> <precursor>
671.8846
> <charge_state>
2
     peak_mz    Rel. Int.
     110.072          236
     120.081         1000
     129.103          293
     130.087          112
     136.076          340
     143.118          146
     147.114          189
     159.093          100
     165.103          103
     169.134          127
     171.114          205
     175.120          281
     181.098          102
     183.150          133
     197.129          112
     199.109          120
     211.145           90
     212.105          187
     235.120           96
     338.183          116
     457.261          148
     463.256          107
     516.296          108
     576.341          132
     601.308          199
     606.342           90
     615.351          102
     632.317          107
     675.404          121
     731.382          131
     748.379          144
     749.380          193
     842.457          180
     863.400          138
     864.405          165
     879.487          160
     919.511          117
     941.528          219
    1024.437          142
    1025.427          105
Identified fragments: none
Sequence: not identified
Measured neutral mass: 1341.755 Da

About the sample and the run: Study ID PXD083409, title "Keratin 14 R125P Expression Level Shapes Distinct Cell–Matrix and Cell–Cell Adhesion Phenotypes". Taxonomy: Homo sapiens. The sample: material: integrin adhesion complexes from keratinocytes; time: 72 h culture; extract: DTBP-crosslinked integrin adhesion complex isolation, in-gel trypsin digestion. Digestion enzyme: trypsin. Instrument = Q Exactive HF.